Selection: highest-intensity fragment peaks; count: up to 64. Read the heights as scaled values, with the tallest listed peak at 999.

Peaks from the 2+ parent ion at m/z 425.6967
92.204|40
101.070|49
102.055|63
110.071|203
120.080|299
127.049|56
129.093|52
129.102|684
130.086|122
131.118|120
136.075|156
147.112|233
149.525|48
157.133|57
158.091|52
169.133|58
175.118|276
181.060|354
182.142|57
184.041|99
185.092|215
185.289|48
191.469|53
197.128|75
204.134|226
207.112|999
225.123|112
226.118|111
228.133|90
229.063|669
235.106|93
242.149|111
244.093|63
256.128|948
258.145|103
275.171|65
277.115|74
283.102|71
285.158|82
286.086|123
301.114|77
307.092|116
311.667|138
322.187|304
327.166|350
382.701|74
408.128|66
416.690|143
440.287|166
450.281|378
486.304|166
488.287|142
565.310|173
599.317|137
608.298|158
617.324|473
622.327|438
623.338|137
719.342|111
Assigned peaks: y1 at 175.12; y2 at 322.19; y3 at 450.28; y4 at 565.31; y5 at 622.33; y5^2 at 311.67; y6 at 719.34; b2 at 229.06; b3 at 286.09; y1-NH3 at 158.09; p-H2O^2 at 416.69; immonium F at 120.08
Top hit: MN[Ammonia-loss]GDKFR [0.70]
Observed mass: 849.379 Da

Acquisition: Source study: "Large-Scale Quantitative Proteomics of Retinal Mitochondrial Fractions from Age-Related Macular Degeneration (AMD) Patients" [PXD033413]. Sample organism: Homo sapiens. The sample: material: retinal pigment epithelium, organelle-enriched fraction; clinical group: no AMD (Minnesota Grading System stage 1). Digestion of the proteins employed trypsin. Spectrometer: Orbitrap Fusion Lumos.